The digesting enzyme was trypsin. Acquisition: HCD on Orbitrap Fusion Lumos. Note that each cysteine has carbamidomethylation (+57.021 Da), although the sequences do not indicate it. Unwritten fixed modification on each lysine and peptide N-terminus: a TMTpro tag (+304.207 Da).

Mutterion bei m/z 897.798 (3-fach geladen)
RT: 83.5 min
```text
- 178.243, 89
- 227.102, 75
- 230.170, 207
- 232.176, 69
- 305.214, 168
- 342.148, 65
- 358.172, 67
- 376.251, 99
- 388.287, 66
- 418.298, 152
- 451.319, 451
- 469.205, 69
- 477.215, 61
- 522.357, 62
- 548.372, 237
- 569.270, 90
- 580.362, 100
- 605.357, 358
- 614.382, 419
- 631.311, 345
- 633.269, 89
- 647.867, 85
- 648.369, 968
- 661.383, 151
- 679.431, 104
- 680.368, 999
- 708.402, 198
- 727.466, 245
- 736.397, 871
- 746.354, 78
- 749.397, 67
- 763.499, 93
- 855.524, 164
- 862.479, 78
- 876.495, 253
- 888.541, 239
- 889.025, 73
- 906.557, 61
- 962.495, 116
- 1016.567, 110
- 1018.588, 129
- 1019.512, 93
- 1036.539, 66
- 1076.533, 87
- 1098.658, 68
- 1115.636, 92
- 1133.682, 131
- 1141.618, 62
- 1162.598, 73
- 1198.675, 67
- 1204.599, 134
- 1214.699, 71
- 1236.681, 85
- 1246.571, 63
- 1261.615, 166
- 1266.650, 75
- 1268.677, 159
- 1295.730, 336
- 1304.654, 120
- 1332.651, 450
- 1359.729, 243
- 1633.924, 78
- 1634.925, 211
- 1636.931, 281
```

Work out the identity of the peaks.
[(451.319, "y1"), (614.382, "y2"), (727.466, "y3"), (855.524, "y4"), (1018.588, "y5"), (1359.729, "y8"), (680.368, "y8(2+)"), (376.251, "b1"), (605.357, "b3"), (736.397, "b4"), (962.495, "b6"), (1019.512, "b7"), (1076.533, "b8"), (1204.599, "b9"), (1261.615, "b10"), (1332.651, "b11"), (1198.675, "y7-CH4SO"), (1295.730, "y8-CH4SO"), (648.369, "y8-CH4SO(2+)"), (708.402, "a4"), (1304.654, "a11"), (227.102, "int(PE)"), (342.148, "int(PPM(+15.99))"), (469.205, "int(PEGGQ)"), (633.269, "int(PPM(+15.99)YQ)"), (746.354, "int(PPM(+15.99)YQL)"), (305.214, "intact tag")]

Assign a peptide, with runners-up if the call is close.
- ATQMPEGGQGAPPM(+15.99)YQLYK, 99%